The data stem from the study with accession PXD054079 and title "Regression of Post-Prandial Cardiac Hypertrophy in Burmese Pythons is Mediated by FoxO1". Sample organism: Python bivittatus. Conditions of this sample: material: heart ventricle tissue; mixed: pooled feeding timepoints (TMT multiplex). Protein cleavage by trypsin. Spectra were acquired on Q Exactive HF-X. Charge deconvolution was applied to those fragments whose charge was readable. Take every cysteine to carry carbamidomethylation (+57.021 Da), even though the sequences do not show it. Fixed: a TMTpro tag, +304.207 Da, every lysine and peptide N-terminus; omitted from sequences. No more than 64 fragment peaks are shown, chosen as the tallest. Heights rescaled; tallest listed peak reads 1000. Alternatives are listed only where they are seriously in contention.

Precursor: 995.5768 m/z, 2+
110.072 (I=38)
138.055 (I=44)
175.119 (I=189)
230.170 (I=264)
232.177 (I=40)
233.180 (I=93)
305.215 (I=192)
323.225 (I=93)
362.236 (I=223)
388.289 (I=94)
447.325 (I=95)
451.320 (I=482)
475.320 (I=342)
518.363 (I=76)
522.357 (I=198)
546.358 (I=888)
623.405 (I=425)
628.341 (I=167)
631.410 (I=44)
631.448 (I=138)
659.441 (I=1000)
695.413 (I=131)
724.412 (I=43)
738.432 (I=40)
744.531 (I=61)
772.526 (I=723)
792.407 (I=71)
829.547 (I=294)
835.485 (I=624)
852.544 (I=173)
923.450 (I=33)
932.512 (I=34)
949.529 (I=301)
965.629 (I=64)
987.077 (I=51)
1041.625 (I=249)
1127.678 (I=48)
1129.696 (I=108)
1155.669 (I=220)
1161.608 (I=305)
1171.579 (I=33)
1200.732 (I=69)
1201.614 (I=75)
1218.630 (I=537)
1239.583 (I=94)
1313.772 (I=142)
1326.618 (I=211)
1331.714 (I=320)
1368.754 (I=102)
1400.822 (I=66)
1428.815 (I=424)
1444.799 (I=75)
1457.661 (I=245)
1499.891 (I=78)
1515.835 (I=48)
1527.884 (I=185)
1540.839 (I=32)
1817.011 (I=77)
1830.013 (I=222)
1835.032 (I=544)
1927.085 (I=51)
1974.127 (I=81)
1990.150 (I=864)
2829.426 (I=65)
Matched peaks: 451.320 y1 +K | 522.357 y2 +A | 623.405 y3 +T | 738.432 y4 +D | 835.485 y5 +P | 949.529 y6 +N | 1161.608 y8 +PD | 1218.630 y9 +G | 1331.714 y10 +L | 1444.799 y11 +I | 1515.835 y12 +A | 362.236 b1 +G | 475.320 b2 +L | 546.358 b3 +A | 659.441 b4 +I | 772.526 b5 +L | 829.547 b6 +G | 1041.625 b8 +PD | 1155.669 b9 +N | 1201.614 y9-NH3 | 447.325 a2 | 518.363 a3 | 631.448 a4 | 744.531 a5 | 1127.678 a9 | 1990.150 parent | 305.215 tag ion
Sequence: GLAILGPDNPDTAK
Conf.: 0.99
Mods: only the fixed ones; Molecular formula: C76[13C]14H150N18[15N]4O27; Cleavages seen: 12 of 13; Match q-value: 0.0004; From protein: Presequence protease, mitochondrial (PITRM1, A0A9F5J351); Position in protein: 920-933; Taxon: Python bivittatus; Observed mass: 1989.139 Da